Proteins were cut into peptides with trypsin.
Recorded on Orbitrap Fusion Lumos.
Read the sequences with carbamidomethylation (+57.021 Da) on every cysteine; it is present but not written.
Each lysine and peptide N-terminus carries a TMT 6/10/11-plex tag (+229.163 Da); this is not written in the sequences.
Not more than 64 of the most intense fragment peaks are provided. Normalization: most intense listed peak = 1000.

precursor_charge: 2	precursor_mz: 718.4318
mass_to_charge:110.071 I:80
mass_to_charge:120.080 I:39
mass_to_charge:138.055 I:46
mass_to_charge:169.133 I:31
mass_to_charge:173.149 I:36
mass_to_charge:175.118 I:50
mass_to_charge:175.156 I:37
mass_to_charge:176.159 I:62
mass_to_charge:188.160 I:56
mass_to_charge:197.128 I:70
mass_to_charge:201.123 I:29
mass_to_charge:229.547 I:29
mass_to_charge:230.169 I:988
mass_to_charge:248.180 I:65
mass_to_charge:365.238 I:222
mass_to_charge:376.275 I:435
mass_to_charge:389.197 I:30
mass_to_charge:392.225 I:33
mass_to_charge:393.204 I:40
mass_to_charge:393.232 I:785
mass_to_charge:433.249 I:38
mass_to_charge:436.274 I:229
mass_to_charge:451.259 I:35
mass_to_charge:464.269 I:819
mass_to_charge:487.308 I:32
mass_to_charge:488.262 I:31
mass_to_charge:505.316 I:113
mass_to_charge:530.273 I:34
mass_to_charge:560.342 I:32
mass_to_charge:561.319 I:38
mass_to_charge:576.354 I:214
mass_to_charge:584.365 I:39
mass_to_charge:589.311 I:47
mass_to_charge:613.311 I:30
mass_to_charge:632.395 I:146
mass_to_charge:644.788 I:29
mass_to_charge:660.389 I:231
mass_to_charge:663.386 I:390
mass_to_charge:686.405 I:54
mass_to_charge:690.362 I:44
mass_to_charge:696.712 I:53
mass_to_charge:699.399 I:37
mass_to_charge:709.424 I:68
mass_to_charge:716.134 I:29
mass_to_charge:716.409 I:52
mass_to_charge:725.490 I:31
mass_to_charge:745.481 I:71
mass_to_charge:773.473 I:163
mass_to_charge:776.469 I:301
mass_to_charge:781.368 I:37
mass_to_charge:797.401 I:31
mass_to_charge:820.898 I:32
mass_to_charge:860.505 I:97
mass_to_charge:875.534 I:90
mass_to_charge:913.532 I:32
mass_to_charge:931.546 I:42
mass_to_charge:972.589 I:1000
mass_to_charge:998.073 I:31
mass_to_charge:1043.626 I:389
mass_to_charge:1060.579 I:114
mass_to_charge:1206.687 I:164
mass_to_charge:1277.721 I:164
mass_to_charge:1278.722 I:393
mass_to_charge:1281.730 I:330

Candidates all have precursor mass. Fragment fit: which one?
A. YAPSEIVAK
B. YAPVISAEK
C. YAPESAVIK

Answer: B
The b and y ion matches total 8 for A, 16 for B and 9 for C.

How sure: 99%
Fragment ions: 169.133 int PV-CO, 197.128 int PV, 201.123 int IS, 230.169 whole tag, 365.238 a1, 376.275 y1, 393.232 b1, 436.274 a2, 464.269 b2, 487.308 y2-H2O, 505.316 y2, 561.319 b3, 576.354 y3, 632.395 a4, 660.389 b4, 663.386 y4, 709.424 p-H2O++, 745.481 a5, 773.473 b5, 776.469 y5, 860.505 b6, 875.534 y6, 913.532 b7-H2O, 931.546 b7, 972.589 y7, 1043.626 y8, 1060.579 b8